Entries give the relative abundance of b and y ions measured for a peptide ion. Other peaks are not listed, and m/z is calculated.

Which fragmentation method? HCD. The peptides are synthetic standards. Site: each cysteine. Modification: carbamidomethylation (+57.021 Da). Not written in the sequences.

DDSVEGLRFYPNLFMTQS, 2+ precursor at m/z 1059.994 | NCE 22
```text
234.108  0.320 = y2+
335.156  0.580 = y3+
466.197  0.340 = y4+
613.265  0.290 = y5+
697.323  0.060 = b12++
716.310  0.050 = b7+
726.349  0.070 = y6+
753.865  0.380 = b13++
827.399  0.550 = b14++
872.411  0.120 = b8+
892.919  0.340 = b15++
937.445  0.760 = y8+
943.443  0.400 = b16++
1007.472  0.340 = b17++
1019.479  0.180 = b9+
1100.508  0.110 = y9+
1182.543  1.000 = b10+
1247.577  0.040 = y10+
1393.638  0.060 = b12+
1506.722  0.150 = b13+
```

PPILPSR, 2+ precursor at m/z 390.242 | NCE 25
```text
175.119  0.020 = y1+
195.113  0.030 = b2+
308.197  0.030 = b3+
341.716  1.000 = y6++
359.204  0.200 = y3+
421.281  0.040 = b4+
472.288  0.290 = y4+
585.372  0.210 = y5+
605.366  0.010 = b6+
682.425  0.660 = y6+
```

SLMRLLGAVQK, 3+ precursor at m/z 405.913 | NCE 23
```text
147.113  0.030 = y1+
201.123  0.090 = b2+
244.636  0.020 = b4++
275.171  0.020 = y2+
374.240  0.030 = y3+
442.787  0.030 = y8++
445.277  0.010 = y4+
488.265  0.020 = b4+
502.298  0.190 = y5+
508.308  1.000 = y9++
564.850  0.080 = y10++
601.349  0.080 = b5+
615.382  0.010 = y6+
714.433  0.020 = b6+
842.492  0.010 = b8+
```

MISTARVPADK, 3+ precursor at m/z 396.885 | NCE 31
```text
147.113  0.330 = y1+
245.132  0.070 = b2+
262.140  0.200 = y2+
333.177  0.040 = y3+
378.722  0.020 = y7++
429.246  0.130 = y8++
430.230  0.130 = y4+
472.762  1.000 = y9++
529.298  0.330 = y5+
756.436  0.100 = y7+
857.484  0.100 = y8+
944.516  0.160 = y9+
```

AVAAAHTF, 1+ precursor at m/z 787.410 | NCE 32
```text
171.113  0.118 = b2+
242.150  0.365 = b3+
313.187  0.462 = b4+
384.224  0.462 = b5+
404.193  1.000 = y3+
521.283  0.817 = b6+
617.304  0.161 = y6+
622.331  0.667 = b7+
```

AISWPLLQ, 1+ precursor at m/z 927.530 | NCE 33
```text
147.076  0.080 = y1+
185.128  0.080 = b2+
260.160  0.470 = y2+
272.160  0.130 = b3+
470.297  1.000 = y4+
555.293  0.040 = b5+
656.377  0.100 = y5+
668.377  0.050 = b6+
```

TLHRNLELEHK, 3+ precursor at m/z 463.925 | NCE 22
```text
147.113  0.060 = y1+
215.139  0.140 = b2+
254.653  0.010 = b4++
284.172  0.100 = y2+
311.675  0.030 = b5++
352.198  0.040 = b3+
368.217  0.080 = b6++
413.214  0.010 = y3+
432.738  0.150 = b7++
489.280  0.050 = b8++
508.299  0.020 = b4+
519.788  0.090 = y8++
526.298  0.060 = y4+
553.801  0.160 = b9++
588.318  1.000 = y9++
622.342  0.130 = b5+
644.860  0.030 = y10++
655.341  0.050 = y5+
864.469  0.020 = b7+
1106.595  0.030 = b9+
```

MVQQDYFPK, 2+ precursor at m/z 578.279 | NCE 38
```text
147.113  0.160 = y1+
231.116  0.120 = b2+
244.166  1.000 = y2+
359.175  0.040 = b3+
391.234  0.260 = y3+
554.297  0.100 = y4+
669.324  0.100 = y5+
797.383  0.070 = y6+
925.441  0.060 = y7+
1024.510  0.020 = y8+
```

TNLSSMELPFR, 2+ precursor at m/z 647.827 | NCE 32
```text
175.119  0.190 = y1+
216.098  1.000 = b2+
322.187  0.040 = y2+
329.182  0.140 = b3+
419.240  0.300 = y3+
532.324  0.260 = y4+
661.367  0.220 = y5+
792.407  0.230 = y6+
879.439  0.500 = y7+
966.471  0.890 = y8+
1079.555  0.380 = y9+
```